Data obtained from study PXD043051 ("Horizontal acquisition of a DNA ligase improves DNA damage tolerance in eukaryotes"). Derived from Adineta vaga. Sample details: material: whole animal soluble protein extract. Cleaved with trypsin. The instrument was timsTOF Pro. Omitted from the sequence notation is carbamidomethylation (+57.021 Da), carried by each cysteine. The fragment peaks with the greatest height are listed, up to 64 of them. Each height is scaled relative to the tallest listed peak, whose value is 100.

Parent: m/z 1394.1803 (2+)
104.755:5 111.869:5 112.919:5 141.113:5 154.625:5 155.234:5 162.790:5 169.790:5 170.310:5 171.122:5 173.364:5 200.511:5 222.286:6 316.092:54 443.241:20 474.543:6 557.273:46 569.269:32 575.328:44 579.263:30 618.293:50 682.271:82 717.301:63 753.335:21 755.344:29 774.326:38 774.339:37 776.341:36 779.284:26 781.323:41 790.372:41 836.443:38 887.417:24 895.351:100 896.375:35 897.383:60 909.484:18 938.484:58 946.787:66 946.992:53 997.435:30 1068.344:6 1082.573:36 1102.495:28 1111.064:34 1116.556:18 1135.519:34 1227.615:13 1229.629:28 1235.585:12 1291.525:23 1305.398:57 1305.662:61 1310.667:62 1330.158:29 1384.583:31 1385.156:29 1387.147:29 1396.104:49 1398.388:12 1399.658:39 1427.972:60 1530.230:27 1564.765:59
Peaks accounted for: y4 443.241; y5 557.273; y6 717.301; y7 774.326; y8 887.417; y11 1227.615; y17++ 946.992; b7 682.271; b8 781.323; y17-NH3++ 938.484; b11-H2O 1102.495; a8 753.335; prec-H2O++ 1385.156
Potential peptides:
  MAYMAGGVNPQIQQALNLLGCNGPNR, 0.90
Modifications: only the fixed ones; Error: +1.6 ppm; Explained intensity: 26%; Backbone bonds with an ion: 9 of 25; Observed mass: 2786.346 Da; Residues the ladder does not order: M1-G7, P10-A15, L16-L18, G23-R26